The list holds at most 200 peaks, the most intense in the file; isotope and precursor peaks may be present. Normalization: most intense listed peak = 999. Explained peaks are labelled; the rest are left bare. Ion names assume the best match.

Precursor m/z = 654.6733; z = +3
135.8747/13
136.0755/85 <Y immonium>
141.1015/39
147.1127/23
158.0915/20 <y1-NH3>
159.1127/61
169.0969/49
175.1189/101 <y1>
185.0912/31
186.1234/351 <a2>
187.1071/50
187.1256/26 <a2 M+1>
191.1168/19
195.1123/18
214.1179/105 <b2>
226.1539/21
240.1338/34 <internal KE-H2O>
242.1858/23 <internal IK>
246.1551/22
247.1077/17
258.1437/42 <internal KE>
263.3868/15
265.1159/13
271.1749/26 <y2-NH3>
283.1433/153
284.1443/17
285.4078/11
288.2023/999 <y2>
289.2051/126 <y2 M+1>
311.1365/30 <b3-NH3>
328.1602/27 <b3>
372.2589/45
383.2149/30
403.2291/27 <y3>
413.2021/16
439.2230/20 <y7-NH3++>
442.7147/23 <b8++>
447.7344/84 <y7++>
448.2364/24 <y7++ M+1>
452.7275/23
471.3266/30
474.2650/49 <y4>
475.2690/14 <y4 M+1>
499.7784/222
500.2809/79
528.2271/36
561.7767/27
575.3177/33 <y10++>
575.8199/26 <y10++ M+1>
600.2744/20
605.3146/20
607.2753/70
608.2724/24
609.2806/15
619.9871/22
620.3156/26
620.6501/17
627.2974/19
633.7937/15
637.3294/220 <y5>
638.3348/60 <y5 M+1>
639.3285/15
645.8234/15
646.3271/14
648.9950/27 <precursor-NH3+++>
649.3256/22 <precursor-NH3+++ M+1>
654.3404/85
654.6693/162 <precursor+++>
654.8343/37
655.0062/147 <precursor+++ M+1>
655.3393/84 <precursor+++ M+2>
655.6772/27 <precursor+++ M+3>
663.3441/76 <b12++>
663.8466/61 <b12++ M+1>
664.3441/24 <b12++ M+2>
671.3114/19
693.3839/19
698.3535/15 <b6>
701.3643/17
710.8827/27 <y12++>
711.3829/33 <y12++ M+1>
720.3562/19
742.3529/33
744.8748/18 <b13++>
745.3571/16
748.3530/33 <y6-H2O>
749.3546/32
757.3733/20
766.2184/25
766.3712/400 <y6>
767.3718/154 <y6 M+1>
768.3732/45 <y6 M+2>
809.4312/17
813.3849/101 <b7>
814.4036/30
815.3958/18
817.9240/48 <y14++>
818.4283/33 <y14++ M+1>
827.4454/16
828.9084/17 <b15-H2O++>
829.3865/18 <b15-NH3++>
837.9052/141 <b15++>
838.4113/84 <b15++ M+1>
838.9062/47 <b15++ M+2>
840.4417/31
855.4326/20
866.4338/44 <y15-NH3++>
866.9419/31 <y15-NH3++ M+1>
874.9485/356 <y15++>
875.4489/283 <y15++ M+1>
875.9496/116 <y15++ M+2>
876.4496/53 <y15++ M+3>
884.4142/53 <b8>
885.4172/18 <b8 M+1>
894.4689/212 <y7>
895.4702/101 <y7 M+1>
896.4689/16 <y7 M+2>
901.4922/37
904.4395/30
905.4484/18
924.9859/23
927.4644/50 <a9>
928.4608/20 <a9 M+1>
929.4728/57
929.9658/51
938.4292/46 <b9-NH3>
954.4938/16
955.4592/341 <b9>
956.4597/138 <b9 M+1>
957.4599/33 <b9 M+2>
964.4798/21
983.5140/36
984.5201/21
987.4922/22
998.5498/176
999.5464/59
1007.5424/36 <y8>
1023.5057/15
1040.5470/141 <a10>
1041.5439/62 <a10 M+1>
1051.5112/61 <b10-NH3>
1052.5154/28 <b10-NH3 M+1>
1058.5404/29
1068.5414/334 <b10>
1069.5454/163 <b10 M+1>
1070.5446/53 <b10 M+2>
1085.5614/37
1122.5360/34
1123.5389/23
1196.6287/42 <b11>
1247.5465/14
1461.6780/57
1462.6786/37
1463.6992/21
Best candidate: NVNVDRDAAIKEYADLR
Est. probability: 99%
Runners-up: none
PTMs: none; Monoisotopic mass: 1960.9967 Da; Explained intensity: 73%; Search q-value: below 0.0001; Protein match: Proline--tRNA ligase (proS, A0ABN3Z888); Protein positions: 369-385

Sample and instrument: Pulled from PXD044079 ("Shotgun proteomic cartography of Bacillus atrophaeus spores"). Taxonomy: Bacillus atrophaeus ATCC 9372. Conditions of this sample: strain: ATCC 9372; material: spores; extract: SDS-PAGE single band, trypsin digest. The proteins underwent trypsin digestion. What were the spectra measured on? Q Exactive HF.